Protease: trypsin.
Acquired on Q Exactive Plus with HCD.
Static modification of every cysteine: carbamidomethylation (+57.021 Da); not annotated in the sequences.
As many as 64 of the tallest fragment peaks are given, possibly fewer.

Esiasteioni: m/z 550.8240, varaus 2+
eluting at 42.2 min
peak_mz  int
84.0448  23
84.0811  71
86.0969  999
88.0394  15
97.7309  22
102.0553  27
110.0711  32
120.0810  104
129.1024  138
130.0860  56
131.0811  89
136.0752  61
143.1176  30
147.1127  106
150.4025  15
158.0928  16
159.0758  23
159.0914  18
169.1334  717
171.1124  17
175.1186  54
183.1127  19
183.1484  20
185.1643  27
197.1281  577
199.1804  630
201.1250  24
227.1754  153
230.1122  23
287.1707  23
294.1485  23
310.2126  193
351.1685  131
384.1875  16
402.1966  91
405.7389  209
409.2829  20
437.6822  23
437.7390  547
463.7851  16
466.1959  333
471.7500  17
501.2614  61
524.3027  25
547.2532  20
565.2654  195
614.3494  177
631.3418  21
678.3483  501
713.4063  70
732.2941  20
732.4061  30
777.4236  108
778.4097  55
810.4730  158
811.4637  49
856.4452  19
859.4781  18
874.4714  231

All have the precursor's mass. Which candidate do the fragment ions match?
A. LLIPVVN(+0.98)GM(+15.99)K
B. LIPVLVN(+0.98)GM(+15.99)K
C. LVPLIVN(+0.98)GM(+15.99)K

Answer: B

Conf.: 99%
Fragment annotation: imm. K-NH3 (84.0811), imm. L/I (86.0969), y1-H2O (129.1024), y1-NH3 (130.0860), y1 (147.1127), internal PV-CO (169.1334), internal PV (197.1281), a2 (199.1804), b2 (227.1754), y3-CH4SO (287.1707), y2 (294.1485), internal IPV (310.2126), y3 (351.1685), y4-CH4SO (402.1966), y8-CH4SO^2 (405.7389), internal PVLV (409.2829), y8^2 (437.7390), y4 (466.1959), y5 (565.2654), y6-CH4SO (614.3494), y6 (678.3483), y7 (777.4236), y8-CH4SO (810.4730), y8 (874.4714)